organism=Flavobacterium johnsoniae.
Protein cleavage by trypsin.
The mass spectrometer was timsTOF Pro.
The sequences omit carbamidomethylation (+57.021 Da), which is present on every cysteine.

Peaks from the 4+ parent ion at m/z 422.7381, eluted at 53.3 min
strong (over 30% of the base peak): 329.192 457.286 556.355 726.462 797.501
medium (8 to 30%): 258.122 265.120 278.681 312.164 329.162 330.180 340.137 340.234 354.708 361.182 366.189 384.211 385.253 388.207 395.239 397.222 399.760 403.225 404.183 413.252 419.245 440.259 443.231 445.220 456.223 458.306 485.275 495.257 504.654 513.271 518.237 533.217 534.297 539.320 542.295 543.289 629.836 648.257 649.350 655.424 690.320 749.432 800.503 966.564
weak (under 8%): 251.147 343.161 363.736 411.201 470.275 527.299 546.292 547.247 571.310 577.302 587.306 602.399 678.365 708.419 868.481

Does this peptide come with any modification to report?
No reportable modification.

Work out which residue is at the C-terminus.
The residue is arginine (R).

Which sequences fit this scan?
GKGAVEYWAAVVKPGR, 0.99

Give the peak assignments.
258.122 -> internal WA, 278.681 -> y5++, 312.164 -> y3-NH3+, 329.162 -> internal WAA, 329.192 -> y3+, 363.736 -> y7++, 385.253 -> a5+, 395.239 -> b5-H2O+, 413.252 -> b5+, 440.259 -> y4-NH3+, 457.286 -> y4+, 539.320 -> y5-NH3+, 542.295 -> b6+, 556.355 -> y5+, 629.836 -> y11-NH3++, 655.424 -> y6+, 726.462 -> y7+, 797.501 -> y8+, 966.564 -> y9-NH3+

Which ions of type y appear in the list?
y3, y4, y5, y6, y7 and y8.

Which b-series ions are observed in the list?
b5 and b6.